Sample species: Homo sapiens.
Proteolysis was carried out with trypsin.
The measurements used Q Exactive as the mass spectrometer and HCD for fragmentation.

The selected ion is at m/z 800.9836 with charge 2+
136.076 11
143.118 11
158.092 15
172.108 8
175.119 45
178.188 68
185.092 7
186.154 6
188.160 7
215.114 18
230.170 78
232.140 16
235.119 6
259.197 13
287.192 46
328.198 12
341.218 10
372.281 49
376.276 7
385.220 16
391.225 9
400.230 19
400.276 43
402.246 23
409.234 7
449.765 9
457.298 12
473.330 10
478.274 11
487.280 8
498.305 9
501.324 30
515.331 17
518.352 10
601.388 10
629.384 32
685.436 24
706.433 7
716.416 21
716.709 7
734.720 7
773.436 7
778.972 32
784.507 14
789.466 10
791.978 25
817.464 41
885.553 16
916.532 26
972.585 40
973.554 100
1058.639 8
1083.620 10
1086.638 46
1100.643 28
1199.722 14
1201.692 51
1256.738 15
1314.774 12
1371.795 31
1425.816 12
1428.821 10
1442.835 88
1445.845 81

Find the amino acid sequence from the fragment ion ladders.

Precursor m/z = 800.9836, charge = 2+, neutral mass = 1599.953 Da.

y series, C-terminal end first, starting from the mass of water plus a proton (19.018):
y1 175.119: +156.101 = R
y2 232.140: +57.021 = G
y4 402.246: +170.106 = maybe A + V, or G + L/I; order not shown
y5 515.331: +113.085 = L/I
y7 685.436: +170.105 = maybe A + V, or G + L/I; order not shown
y8 784.507: +99.071 = V
y9 885.553: +101.046 = T
y10 972.585: +87.032 = S
y11 1100.643: +128.058 = Q
y12 1201.692: +101.049 = T
y13 1314.774: +113.082 = L/I
Remainder from the last y ion to MH+: 286.19 = G with the terminal +229.16

b ladder, read from the N-terminal end, beginning with a proton (1.007):
b1 287.192: +286.185 = G with the terminal +229.16
b2 400.276: +113.084 = L/I
b3 501.324: +101.048 = T
b4 629.384: +128.060 = Q
b5 716.416: +87.032 = S
b6 817.464: +101.048 = T
b7 916.532: +99.068 = V
b8 973.554: +57.022 = G
b9 1086.638: +113.084 = L/I
b10 1199.722: +113.084 = L/I
b11 1256.738: +57.016 = G
Remaining mass between the last b ion and MH+ - H2O: 326.21 = a stretch that the mass alone does not identify

The complement of y 232.140 lies 113.09 from b 1256.738: L/I

Answer: the peptide is (+229.16)-GLTQSTVGIIGLGR, with calculated mass 1599.951 Da. The ladders do not distinguish L from I.

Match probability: 99%
Explained peaks:
y1	175.119
y2	232.140
y4	402.246
y5	515.331
y7	685.436
y8	784.507
y9	885.553
y10	972.585
y11	1100.643
y12	1201.692
y13	1314.774
b1	287.192
b2	400.276
b3	501.324
b4	629.384
b5	716.416
b6	817.464
b7	916.532
b8	973.554
b9	1086.638
b10	1199.722
b11	1256.738
y1-NH3	158.092
y2-NH3	215.114
y3-NH3	328.198
y4-NH3	385.220
y5-NH3	498.305
y11-NH3	1083.620
a1	259.197
a2	372.281
a3	473.330
a4	601.388
a6	789.466
a9	1058.639
p-H2O++	791.978
int GIIG	341.218
intact tag	230.170